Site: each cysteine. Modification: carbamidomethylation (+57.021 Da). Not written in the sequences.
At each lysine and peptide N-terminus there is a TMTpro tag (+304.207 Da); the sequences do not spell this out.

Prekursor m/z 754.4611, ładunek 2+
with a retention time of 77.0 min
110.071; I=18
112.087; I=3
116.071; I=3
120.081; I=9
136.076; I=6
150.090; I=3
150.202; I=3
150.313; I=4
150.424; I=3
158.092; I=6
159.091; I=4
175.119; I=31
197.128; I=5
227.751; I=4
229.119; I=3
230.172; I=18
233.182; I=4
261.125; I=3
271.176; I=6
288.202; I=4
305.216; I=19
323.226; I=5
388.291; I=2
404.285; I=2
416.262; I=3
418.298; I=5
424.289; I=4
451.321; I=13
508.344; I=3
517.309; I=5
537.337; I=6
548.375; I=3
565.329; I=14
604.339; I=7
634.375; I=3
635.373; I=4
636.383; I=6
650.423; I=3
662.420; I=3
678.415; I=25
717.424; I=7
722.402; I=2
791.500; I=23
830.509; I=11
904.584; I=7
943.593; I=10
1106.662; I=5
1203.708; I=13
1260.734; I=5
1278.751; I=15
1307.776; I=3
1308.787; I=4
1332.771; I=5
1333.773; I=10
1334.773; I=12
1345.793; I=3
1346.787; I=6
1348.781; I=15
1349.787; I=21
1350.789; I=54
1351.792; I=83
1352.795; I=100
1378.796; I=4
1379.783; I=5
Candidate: PYLLISTQIR
Probability correct: 99%
Modifications: only the fixed ones
Chemical formula: C64[13C]7H119N15[15N]2O18
Calculated monoisotopic mass: 1506.9095 Da
Mass error: -1.2 ppm
Matched intensity: 31%
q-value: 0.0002
Source protein: GTP cyclohydrolase 1 feedback regulatory protein (GCHFR, P30047)
Protein positions: 2-11
Precursor neutral mass: 1506.908 Da
Order not shown by the fragments: none
Fragment ions: 175.119 is y1+, 288.202 is y2+, 416.262 is y3+, 517.309 is y4+, 604.339 is y5+, 717.424 is y6+, 830.509 is y7+, 943.593 is y8+, 1106.662 is y9+, 565.329 is b2+, 678.415 is b3+, 791.500 is b4+, 904.584 is b5+, 158.092 is y1-NH3+, 271.176 is y2-NH3+, 1203.708 is b8-NH3+, 537.337 is a2+, 650.423 is a3+, 112.087 is Imm-R-NH3, 136.076 is Imm-Y, 305.216 is whole tag

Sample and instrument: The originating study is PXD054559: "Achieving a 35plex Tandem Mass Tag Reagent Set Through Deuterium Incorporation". The analysed material came from Homo sapiens. The sample: material: cells. Digestion protease: trypsin. Fragmentation was carried out by HCD.